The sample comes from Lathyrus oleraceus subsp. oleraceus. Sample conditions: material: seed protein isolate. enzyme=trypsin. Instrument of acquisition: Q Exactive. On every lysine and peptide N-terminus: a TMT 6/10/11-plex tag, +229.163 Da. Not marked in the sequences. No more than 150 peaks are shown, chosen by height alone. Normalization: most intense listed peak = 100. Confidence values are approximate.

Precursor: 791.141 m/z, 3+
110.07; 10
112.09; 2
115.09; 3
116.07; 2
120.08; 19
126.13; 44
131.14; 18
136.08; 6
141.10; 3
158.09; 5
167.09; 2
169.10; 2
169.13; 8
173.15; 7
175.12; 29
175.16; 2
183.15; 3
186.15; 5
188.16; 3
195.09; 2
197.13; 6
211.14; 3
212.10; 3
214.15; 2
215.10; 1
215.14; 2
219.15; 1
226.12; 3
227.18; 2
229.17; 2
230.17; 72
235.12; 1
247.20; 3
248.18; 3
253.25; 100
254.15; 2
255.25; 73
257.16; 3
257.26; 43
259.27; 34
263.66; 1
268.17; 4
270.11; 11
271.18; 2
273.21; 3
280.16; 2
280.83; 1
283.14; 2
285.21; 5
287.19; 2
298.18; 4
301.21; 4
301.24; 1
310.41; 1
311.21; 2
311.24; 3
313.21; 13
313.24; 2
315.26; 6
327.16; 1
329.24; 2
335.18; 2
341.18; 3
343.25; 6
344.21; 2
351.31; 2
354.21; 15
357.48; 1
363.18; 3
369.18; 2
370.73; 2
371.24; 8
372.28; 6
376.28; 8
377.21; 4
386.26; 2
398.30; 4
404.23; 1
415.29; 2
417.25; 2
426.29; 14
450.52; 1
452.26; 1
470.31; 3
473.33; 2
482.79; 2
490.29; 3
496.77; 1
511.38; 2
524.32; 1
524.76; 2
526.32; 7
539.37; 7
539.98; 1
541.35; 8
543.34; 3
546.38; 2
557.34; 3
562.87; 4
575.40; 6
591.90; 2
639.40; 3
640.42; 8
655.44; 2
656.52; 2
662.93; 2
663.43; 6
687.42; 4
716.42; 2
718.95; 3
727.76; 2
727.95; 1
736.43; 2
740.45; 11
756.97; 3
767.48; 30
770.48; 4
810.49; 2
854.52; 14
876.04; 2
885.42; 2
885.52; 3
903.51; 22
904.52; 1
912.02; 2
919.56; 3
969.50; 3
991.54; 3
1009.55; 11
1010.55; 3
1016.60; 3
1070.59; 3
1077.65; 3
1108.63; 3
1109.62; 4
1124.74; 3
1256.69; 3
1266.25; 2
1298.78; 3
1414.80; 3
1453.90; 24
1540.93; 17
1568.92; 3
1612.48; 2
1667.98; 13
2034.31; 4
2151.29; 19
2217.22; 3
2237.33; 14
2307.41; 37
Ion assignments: {"175.12": "y1+", "371.24": "y3+", "470.31": "y4+", "557.34": "y5+", "767.48": "y7+", "1124.74": "y8+", "562.87": "y8++", "662.93": "y10++", "1453.90": "y11+", "1568.92": "y12+", "1667.98": "y13+", "377.21": "b1+", "490.29": "b2+", "158.09": "y1-NH3+", "257.16": "y2-NH3+", "354.21": "y3-NH3+", "426.29": "b2-CH4SO+", "539.37": "b3-CH4SO+", "640.42": "b4-CH4SO+", "854.52": "b6-CH4SO+", "1070.59": "b8-CH4SO+", "1540.93": "b10-CH4SO+", "112.09": "imm R-NH3", "230.17": "whole tag", "126.13": "reporter", "131.14": "reporter"}
Interpretation: M[Oxidation]LLTVDESLKPLSVPVR [99%]
Formula: C101[13C]8H189N23[15N]2O30S
Monoisotopic mass: 2370.3962 Da
Share of listed intensity explained: 33%
Bond coverage: 12 of 16